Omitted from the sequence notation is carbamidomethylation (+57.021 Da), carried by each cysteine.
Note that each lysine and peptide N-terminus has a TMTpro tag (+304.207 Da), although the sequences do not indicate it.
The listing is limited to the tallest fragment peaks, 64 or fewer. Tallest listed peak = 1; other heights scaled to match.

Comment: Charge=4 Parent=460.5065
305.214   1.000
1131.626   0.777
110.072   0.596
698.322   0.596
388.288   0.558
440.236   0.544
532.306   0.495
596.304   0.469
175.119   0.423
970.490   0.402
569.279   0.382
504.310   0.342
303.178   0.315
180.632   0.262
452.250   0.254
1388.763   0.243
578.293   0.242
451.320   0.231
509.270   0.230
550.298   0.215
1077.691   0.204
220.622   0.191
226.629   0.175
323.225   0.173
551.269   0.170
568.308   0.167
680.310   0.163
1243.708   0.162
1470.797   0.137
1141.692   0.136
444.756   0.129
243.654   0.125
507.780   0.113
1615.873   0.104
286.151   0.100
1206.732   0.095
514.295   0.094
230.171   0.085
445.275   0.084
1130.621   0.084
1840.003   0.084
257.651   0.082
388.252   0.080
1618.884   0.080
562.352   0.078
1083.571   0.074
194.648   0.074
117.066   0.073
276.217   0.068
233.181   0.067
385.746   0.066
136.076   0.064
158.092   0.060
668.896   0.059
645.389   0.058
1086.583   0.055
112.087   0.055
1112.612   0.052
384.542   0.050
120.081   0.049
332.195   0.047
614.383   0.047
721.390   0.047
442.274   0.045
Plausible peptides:
#1 M[Oxidation]GSLKEEHQR: confident, 99%
Modified residues: oxidation on M1
Elemental formula: C65[13C]14H133N19[15N]4O24S
Calculated monoisotopic mass: 1837.9966 Da
Backbone bonds with an ion: 9 of 9
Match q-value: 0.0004
Source protein: Sarcolemmal membrane-associated protein (SLMAP, A0A9F2QB94)
Residues: 740-749
Fragment annotation:
  110.07 imm(H)
  112.09 imm(R-17)
  158.09 y1-17
  175.12 y1
  220.62 y3^2+
  286.15 y2-17
  303.18 y2
  305.21 cleaved tag
  440.24 y3
  445.28 b2-64
  452.25 b1
  509.27 b2
  532.31 b3-64
  551.27 y4-18
  562.35 internal KE
  568.31 a3
  569.28 y4
  578.29 b3-18
  596.30 b3
  645.39 b4-64
  680.31 y5-18
  698.32 y5
  1077.69 b5-64
  1112.61 y6-18
  1130.62 y6
  1141.69 b5
  1206.73 b6-64
  1243.71 y7

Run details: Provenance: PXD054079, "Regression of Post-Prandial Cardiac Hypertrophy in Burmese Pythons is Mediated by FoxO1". This sample is of Python bivittatus origin. Sample details: material: heart ventricle tissue; mixed: pooled feeding timepoints (TMT multiplex). Protein cleavage by trypsin. MS instrument: Q Exactive HF-X. These are deconvoluted peaks, so an ion of higher charge, the precursor included, can appear at its 1+ m/z.